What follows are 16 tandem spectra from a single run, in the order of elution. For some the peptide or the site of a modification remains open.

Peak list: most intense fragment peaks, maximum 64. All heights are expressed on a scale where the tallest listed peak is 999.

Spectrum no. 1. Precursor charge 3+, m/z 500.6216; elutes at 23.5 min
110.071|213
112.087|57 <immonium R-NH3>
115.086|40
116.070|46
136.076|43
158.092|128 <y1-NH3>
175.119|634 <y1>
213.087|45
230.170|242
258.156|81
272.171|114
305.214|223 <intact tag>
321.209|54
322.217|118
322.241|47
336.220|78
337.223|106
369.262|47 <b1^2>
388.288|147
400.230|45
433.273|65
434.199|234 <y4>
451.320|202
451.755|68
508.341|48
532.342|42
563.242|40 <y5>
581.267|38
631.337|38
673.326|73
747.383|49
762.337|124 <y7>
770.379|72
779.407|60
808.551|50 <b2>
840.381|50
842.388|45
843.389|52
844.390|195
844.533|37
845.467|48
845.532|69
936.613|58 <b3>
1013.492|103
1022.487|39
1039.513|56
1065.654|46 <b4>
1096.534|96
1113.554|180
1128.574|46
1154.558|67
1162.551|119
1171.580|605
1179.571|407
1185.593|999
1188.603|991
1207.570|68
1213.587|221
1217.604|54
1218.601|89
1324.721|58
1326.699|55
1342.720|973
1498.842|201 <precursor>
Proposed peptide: [+304.2071]-K[+304.2071]AQESGDR as its M+1 isotope (75%); or other (25%)

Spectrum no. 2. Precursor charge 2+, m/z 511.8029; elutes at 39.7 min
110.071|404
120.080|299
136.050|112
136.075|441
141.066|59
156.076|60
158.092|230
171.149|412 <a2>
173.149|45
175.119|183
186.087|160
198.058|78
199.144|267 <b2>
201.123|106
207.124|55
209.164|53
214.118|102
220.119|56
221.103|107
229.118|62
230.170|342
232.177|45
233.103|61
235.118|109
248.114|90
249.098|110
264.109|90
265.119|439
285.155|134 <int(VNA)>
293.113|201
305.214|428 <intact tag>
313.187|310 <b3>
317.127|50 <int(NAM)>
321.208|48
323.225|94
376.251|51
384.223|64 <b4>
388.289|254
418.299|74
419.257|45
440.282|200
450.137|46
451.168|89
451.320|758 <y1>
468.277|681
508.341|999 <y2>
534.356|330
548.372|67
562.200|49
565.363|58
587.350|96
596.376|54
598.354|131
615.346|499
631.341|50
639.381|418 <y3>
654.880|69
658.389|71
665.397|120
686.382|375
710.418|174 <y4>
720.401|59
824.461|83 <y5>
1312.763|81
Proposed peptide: VVNAMGK[+304.2071] (98%)
Mass error: -0.2 ppm | Residues the ladder does not order: none

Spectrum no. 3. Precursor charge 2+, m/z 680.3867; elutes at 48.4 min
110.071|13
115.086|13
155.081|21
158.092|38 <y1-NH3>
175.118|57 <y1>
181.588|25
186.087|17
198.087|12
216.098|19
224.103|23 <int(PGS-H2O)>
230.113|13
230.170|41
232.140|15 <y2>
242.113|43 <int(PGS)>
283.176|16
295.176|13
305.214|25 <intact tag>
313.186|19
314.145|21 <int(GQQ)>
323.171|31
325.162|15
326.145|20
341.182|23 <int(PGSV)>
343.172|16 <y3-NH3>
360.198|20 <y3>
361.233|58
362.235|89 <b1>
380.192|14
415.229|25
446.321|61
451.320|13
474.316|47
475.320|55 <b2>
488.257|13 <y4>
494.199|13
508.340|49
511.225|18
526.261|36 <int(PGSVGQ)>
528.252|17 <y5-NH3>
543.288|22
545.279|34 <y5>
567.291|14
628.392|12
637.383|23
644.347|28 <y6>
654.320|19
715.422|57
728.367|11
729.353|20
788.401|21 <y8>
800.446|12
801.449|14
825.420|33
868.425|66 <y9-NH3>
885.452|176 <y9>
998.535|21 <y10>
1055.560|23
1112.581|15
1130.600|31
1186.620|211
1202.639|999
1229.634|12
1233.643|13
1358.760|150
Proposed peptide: [+304.2071]-GLPGSVGQQGR (99%)
Mass error: -0.2 ppm | Residues the ladder does not order: G4-S5

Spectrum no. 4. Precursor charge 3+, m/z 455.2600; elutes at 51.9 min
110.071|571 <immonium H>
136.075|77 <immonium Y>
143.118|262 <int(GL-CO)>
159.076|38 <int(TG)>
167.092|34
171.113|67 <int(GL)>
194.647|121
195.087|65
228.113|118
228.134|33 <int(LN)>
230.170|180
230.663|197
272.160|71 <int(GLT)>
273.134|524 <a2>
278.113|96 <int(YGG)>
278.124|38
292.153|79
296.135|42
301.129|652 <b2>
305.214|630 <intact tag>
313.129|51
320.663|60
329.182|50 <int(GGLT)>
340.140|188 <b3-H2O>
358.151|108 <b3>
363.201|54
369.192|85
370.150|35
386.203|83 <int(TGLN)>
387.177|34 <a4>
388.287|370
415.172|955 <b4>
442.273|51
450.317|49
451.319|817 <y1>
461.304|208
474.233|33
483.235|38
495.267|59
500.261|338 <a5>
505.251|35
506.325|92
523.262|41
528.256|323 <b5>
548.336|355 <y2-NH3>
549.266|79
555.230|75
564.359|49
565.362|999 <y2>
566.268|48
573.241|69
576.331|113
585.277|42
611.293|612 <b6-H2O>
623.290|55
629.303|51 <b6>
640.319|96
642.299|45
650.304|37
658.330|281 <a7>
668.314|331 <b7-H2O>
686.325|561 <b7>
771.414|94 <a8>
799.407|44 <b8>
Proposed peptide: HYGGLTGLNK[+304.2071] (99%)
Mass error: +0.1 ppm | Residues the ladder does not order: H1-Y2

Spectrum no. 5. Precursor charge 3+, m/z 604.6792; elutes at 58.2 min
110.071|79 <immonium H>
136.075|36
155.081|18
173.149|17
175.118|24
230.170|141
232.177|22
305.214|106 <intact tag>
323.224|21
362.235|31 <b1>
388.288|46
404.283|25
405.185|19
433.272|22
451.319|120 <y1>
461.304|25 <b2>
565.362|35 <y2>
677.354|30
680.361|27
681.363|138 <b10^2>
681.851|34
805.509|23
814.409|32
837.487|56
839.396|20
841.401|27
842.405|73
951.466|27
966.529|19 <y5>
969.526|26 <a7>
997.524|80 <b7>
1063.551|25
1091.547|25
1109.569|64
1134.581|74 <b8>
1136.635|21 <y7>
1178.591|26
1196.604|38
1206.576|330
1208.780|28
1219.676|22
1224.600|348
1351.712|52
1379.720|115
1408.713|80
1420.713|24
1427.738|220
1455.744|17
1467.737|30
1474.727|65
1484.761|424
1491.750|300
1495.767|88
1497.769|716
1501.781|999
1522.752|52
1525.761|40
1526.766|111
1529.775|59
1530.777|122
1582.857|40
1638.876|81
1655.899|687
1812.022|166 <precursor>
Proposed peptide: [+304.2071]-GVSQAVEHINK[+304.2071] + a sodium ion in place of a proton (+21.982 Da) (site open) (40%); or other (60%)

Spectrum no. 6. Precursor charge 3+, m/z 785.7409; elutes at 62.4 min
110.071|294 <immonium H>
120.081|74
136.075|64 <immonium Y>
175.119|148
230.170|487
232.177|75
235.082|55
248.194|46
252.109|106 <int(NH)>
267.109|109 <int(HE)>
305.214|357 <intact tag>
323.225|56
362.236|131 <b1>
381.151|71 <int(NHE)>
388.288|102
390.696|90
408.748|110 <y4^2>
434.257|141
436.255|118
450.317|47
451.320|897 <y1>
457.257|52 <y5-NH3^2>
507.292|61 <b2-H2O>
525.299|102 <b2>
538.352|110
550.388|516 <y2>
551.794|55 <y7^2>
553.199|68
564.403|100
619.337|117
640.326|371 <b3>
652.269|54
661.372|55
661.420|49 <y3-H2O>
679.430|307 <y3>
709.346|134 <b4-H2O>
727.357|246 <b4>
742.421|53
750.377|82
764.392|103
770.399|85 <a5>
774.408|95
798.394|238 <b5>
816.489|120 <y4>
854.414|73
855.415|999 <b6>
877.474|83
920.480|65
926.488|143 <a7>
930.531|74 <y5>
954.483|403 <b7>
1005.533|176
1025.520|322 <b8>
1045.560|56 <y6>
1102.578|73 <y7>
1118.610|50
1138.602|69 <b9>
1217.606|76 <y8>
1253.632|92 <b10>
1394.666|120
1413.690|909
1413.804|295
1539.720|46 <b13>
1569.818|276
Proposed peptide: [+304.2071]-GYDSAGVAIDGN[+0.9840]NHEVK[+304.2071] (90%); or [+304.2071]-GYDSAGVAIDGNN[+0.9840]HEVK[+304.2071] (10%)
The fragments leave the site open.
Mass error: +0.4 ppm | Residues the ladder does not order: none

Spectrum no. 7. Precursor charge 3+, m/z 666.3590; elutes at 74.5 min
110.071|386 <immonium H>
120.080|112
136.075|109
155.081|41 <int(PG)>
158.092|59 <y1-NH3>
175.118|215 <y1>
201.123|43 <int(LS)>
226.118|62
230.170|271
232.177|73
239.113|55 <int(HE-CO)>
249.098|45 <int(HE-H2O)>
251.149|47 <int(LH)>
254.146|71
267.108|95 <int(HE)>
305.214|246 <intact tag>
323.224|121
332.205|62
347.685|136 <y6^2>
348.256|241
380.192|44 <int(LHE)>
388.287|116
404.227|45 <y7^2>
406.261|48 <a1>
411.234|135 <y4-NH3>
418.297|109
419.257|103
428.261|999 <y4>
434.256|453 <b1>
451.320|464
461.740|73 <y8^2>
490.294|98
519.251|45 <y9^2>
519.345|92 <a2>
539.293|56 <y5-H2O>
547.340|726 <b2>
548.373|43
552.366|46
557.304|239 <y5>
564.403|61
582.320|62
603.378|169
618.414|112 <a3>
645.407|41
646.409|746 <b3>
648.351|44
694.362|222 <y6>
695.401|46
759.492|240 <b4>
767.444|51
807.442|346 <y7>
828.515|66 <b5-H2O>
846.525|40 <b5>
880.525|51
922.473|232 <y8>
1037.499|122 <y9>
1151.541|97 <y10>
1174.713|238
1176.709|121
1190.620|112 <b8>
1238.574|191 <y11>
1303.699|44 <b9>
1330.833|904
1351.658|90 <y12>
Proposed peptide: [+304.2071]-ELVLSNN[+0.9840]DLHEPGVR (99%)
Mass error: +0.1 ppm | Residues the ladder does not order: P12-V14

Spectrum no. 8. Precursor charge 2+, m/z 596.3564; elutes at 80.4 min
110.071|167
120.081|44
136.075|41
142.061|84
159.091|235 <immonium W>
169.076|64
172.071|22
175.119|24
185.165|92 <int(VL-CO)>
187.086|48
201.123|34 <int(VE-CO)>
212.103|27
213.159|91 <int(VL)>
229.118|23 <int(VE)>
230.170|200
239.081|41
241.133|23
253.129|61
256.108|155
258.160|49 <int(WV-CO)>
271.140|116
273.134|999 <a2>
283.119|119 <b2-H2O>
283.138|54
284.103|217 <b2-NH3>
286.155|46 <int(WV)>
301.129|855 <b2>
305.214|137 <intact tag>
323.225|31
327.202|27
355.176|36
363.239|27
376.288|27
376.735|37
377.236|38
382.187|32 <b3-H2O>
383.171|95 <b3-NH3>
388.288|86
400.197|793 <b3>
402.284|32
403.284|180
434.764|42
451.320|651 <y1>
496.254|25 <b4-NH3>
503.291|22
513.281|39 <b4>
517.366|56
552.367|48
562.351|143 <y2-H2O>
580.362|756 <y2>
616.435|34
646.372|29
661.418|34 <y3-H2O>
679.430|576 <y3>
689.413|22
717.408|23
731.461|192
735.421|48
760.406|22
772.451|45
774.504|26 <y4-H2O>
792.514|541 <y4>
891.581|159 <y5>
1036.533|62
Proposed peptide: NWVLVEK[+304.2071] (99%)
Mass error: -0.1 ppm | Residues the ladder does not order: N1-W2

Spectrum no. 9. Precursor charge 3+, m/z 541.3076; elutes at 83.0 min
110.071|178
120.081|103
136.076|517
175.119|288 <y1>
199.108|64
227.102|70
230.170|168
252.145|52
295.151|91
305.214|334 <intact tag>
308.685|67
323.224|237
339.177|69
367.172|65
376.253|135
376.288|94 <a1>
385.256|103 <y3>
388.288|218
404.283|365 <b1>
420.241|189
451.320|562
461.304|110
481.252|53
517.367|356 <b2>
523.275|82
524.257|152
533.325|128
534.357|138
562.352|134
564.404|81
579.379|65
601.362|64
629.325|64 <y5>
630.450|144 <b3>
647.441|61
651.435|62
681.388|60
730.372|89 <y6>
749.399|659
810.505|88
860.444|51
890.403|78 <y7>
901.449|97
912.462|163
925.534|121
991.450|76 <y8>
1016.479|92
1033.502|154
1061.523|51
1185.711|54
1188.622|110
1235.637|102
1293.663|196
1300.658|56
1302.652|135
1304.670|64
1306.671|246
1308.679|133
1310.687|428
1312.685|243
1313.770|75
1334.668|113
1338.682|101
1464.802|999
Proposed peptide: [+304.2071]-VIITC[+57.0215]TEDLPR as its M+1 isotope (90%)
Residues the ladder does not order: E7-D8, L9-P10

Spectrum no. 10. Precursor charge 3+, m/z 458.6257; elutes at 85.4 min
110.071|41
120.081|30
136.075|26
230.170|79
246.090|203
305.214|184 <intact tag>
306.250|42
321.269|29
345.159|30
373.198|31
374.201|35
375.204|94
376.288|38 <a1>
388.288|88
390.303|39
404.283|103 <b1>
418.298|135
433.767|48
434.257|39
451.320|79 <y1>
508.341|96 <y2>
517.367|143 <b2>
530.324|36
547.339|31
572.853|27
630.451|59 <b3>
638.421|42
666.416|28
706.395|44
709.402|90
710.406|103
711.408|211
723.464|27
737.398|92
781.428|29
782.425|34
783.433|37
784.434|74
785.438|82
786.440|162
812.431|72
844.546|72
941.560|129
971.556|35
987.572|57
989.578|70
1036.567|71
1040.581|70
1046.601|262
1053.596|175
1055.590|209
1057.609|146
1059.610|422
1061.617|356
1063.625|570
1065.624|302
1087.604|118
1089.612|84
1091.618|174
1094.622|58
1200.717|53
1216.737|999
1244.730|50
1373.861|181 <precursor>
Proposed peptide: [+304.2071]-VLLVDGK[+304.2071] with a sodium ion in place of a proton (+21.982 Da); the site is not settled (40%); or other (60%)

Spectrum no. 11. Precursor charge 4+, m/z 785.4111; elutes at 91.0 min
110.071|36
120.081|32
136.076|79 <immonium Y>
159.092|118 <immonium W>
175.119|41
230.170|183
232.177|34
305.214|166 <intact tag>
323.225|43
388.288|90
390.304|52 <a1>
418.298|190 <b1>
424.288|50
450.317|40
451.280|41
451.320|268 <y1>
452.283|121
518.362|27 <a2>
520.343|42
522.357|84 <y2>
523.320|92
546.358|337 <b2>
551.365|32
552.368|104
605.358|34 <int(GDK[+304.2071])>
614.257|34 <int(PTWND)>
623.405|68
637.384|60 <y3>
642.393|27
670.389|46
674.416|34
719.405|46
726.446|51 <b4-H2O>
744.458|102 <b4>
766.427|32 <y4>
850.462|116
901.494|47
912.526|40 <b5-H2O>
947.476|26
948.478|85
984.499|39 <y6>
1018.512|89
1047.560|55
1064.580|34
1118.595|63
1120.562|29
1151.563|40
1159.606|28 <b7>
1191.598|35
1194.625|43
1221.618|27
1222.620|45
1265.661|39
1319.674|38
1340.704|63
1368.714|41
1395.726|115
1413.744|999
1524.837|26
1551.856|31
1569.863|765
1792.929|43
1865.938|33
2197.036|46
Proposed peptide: [+304.2071]-LQPTWNDLGDK[+304.2071]YN[+0.9840]SMEDAK[+304.2071] (85%); or [+304.2071]-LQPTWN[+0.9840]DLGDK[+304.2071]YNSMEDAK[+304.2071] (5%)
The fragments leave the site open.
Mass error: -0.3 ppm | Residues the ladder does not order: P3-T4, W5-D7, L8-N13, S14-M15

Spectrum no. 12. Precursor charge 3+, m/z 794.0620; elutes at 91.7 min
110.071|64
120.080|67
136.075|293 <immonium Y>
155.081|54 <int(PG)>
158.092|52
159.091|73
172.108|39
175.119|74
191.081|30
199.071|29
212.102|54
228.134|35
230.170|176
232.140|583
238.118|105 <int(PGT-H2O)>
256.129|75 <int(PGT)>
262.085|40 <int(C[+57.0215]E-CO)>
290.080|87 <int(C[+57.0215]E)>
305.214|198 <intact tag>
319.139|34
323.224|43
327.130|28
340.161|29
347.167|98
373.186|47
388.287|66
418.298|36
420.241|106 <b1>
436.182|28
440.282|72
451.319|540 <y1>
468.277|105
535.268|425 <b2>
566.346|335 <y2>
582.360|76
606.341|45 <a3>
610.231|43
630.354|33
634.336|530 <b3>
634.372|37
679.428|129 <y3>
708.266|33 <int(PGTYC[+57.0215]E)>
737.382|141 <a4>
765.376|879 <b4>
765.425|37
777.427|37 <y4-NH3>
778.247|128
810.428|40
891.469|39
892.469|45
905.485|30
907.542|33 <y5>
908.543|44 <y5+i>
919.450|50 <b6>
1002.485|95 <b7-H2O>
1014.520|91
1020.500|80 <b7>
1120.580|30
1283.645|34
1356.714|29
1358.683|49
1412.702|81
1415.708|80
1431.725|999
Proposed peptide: [+304.2071]-DDVMPGTYC[+57.0215]EIDLDK[+304.2071] as its M+1 isotope (99%)
Residues the ladder does not order: P5-G6, Y8-E10, I11-D12

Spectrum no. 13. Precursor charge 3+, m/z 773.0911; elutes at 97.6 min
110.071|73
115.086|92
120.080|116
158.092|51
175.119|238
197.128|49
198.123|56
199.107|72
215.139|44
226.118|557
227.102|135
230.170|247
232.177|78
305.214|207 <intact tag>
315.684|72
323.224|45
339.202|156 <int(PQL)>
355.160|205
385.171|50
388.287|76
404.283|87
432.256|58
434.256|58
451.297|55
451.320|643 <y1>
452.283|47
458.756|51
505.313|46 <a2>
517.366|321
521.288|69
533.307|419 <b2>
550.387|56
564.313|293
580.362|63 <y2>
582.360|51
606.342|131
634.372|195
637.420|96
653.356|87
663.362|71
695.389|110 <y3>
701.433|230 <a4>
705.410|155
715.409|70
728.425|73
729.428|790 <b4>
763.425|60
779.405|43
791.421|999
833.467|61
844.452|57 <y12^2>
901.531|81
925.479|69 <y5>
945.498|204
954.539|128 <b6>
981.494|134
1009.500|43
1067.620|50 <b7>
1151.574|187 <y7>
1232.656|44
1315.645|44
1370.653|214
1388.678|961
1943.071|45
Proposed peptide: [+304.2071]-PMPVPQLVPETEDEK[+304.2071] (99%)
Mass error: -0.8 ppm | Residues the ladder does not order: P1-M2, P5-Q6, P9-E10, T11-E12

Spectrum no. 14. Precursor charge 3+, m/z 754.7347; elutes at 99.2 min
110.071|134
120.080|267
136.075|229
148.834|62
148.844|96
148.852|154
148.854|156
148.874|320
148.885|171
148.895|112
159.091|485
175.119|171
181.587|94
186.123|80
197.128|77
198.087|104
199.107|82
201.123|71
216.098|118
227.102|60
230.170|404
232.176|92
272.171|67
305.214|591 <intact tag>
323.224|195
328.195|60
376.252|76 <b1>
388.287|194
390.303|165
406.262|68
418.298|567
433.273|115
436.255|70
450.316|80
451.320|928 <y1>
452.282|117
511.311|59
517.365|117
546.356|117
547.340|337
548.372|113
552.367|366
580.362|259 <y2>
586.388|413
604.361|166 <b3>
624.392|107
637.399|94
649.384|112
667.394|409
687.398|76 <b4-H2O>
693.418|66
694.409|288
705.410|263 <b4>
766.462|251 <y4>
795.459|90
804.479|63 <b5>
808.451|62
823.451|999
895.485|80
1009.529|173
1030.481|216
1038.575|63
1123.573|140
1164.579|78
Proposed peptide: [+304.2071]-ALDTVEDDMSISVEK[+304.2071] as its M+2 isotope (70%); or [+304.2071]-ALDTVEDDMSIVSEK[+304.2071] as its M+2 isotope (30%)
The order of two neighbouring residues is in doubt.

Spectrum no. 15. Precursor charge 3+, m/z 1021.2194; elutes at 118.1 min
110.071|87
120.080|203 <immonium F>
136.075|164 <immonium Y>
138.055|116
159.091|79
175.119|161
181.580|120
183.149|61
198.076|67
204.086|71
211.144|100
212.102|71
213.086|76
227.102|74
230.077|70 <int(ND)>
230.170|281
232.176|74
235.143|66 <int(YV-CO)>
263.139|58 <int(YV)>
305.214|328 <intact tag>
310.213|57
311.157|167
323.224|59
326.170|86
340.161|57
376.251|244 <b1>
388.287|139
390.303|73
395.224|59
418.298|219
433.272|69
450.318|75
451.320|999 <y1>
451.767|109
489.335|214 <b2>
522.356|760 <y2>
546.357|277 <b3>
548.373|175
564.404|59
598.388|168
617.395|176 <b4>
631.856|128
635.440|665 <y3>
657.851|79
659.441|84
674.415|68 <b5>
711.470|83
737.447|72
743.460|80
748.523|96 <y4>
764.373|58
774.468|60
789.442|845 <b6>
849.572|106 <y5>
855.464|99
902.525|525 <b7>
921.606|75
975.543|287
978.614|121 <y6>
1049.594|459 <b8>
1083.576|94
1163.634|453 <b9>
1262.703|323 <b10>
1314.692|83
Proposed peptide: [+304.2071]-ALGAGDLFNVNDNSEYVETIIAK[+304.2071] (99%)
Mass error: +3.2 ppm | Specificity: one end was not made by the enzyme | Residues the ladder does not order: N11-V17

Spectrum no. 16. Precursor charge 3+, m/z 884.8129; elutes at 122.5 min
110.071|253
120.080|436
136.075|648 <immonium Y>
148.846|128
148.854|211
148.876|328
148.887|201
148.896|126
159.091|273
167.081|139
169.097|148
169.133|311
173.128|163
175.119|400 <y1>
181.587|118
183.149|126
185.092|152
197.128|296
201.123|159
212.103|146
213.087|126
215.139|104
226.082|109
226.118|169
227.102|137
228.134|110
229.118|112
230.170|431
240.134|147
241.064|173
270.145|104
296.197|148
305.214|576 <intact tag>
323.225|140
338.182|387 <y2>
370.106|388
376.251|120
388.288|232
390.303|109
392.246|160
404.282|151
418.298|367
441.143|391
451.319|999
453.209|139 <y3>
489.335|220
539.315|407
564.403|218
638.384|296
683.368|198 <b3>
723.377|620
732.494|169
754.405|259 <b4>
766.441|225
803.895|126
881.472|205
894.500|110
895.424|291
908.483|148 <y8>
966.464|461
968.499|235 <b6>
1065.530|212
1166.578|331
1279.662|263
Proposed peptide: [+304.2071]-TYNAVDVEGLYTLGTVVVDYR as its M+1 isotope (60%); or other (40%)

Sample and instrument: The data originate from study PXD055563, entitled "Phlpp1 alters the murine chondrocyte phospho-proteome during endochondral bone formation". In terms of species, the sample is from Mus musculus. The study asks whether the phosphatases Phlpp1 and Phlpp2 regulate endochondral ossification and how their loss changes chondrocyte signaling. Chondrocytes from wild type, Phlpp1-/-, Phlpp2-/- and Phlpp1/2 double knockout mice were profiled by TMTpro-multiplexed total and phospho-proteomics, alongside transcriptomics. Recorded for this sample: material: chondrocytes; extract: total protein (unenriched); fraction: 04. Proteins were cut into peptides with trypsin. The data come from Orbitrap Fusion Lumos.